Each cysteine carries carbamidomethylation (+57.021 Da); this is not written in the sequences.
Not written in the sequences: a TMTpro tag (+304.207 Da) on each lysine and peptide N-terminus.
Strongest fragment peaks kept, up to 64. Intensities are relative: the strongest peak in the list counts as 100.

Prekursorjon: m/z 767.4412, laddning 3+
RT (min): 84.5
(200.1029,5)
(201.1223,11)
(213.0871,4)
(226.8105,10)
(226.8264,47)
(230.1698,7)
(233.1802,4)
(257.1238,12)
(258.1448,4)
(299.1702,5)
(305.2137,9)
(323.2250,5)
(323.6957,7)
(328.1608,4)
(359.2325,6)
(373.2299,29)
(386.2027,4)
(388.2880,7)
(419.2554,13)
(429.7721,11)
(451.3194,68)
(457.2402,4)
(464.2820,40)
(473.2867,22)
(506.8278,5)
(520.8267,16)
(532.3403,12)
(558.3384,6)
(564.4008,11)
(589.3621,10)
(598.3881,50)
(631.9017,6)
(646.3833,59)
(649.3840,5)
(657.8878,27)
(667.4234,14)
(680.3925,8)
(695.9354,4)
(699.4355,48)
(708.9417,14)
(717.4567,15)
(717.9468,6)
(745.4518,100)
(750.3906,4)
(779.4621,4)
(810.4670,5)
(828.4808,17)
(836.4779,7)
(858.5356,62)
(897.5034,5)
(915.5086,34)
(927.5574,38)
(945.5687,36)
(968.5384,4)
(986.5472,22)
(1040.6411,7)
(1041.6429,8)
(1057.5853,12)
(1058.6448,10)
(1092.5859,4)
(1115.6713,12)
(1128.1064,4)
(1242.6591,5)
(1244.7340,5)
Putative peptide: NIGGVISIGQAASETFK (99%)
Chemical formula: C90[13C]14H172N22[15N]4O31
Calculated monoisotopic mass: 2299.3033 Da
Precursor error: -0.7 ppm
Share of listed intensity explained: 67%
Bonds covered: 16 of 16
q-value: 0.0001
Species: Bdellovibrio bacteriovorus
Measured neutral mass: 2299.302 Da
Ion assignments: 745.45 is b5, 451.32 is y1, 858.54 is b6, 646.38 is b4, 598.39 is y2, 699.44 is y3, 927.56 is b7-H2O, 945.57 is b7, 915.51 is y5, 986.55 is y6, 828.48 is y4, 717.46 is a5, 419.26 is b1, 1115.67 is b9, 257.12 is internal GQA, 1057.59 is y7, 532.34 is b2, 201.12 is internal IS, 1058.64 is b8, 589.36 is b3, 305.21 is intact tag, 1041.64 is b8-H2O isotope, 1040.64 is b8-H2O, 1242.66 is y9, 299.17 is internal IGQ, 897.50 is y5-H2O, 810.47 is y4-H2O, 200.10 is internal QA, 968.54 is y6-H2O, 328.16 is internal GQAA, 258.14 is internal SIG, 386.20 is internal SIGQ

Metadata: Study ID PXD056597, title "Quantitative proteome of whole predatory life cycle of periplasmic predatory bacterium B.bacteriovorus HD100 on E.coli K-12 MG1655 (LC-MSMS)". The sample under study is from Bdellovibrio bacteriovorus HD100. Digest: trypsin. MS/MS acquired on Orbitrap Fusion Lumos.